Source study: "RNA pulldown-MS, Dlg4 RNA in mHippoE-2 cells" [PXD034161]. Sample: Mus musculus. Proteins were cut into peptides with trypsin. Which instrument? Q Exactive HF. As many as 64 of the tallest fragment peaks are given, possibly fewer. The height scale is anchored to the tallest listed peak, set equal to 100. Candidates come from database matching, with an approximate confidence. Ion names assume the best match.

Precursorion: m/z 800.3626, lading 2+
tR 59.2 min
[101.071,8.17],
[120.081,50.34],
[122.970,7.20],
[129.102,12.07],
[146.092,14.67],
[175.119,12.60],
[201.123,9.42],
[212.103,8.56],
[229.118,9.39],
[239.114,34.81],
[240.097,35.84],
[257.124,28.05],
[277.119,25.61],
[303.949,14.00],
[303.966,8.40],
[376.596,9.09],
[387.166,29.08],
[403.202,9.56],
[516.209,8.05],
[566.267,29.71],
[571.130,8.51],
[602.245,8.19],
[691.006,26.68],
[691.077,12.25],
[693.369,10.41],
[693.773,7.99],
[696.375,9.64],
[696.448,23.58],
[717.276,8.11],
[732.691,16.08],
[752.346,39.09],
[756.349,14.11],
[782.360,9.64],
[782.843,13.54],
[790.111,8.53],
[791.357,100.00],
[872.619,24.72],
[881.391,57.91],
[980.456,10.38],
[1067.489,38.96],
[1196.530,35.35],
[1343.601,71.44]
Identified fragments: 101.071 = a1; 120.081 = immonium F; 175.119 = y1; 201.123 = int(VE-CO); 229.118 = int(VE); 239.114 = b2-H2O; 240.097 = b2-NH3; 257.124 = b2; 277.119 = int(FE); 387.166 = b3-NH3; 403.202 = y3; 516.209 = b4-NH3; 566.267 = y4; 752.346 = y5; 791.357 = prec-H2O 2+; 881.391 = y6; 980.456 = y7; 1067.489 = y8; 1196.530 = y9; 1343.601 = y10
Likeliest peptide: QQFESVEWYNNR
Chance of being right: 0.99
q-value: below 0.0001
Measured neutral mass: 1598.711 Da
Stretches of unproven order: none